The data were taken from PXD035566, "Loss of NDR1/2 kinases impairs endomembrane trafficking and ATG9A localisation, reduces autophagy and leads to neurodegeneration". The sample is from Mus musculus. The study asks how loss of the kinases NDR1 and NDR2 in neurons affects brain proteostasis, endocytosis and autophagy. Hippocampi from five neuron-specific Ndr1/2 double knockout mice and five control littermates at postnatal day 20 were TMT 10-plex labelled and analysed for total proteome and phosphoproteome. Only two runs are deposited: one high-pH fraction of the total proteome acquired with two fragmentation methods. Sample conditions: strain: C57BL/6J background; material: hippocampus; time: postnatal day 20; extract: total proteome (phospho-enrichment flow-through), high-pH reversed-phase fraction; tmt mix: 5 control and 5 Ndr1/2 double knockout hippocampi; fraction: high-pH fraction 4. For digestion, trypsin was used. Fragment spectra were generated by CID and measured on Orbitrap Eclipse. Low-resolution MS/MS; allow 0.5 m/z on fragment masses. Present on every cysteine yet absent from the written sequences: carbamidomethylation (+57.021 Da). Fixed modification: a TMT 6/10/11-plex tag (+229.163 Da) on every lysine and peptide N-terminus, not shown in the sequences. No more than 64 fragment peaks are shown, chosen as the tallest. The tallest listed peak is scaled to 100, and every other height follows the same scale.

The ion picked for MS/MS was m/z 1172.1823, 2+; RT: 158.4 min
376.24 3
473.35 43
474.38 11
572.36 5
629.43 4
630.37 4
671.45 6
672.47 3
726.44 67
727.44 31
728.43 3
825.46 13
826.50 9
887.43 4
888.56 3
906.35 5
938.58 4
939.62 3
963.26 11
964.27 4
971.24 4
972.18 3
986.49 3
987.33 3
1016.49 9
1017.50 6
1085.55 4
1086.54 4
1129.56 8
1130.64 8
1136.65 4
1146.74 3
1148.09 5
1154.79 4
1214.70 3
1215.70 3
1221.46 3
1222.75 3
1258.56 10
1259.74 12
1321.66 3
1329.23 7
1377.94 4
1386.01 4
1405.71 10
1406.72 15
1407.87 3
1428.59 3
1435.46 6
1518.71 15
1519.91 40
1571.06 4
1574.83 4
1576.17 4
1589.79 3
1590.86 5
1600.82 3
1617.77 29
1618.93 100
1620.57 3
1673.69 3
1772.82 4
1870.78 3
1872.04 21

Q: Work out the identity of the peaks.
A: 376.24 (y1 +K), 629.43 (y4 +GVP), 726.44 (y5 +P), 825.46 (y6 +V), 938.58 (y7 +I), 1085.55 (y8 +F), 1214.70 (y9 +E), 671.45 (b5), 887.43 (b7 +SE), 1016.49 (b8 +E), 1129.56 (b9 +I), 1258.56 (b10 +E), 1405.71 (b11 +F), 1518.71 (b12 +I), 1617.77 (b13 +V), 1600.82 (b13-NH3), 1589.79 (a13), 473.35 (y2 or a3), 672.47 (b5 isotope), 727.44 (y5 isotope), 826.50 (y6 isotope), 888.56 (b7 isotope), 1017.50 (b8 isotope), 1215.70 (y9 isotope)

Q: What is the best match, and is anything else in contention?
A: LGTAVSEEIEFIVPGVPK (confident)

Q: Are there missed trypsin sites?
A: None were missed.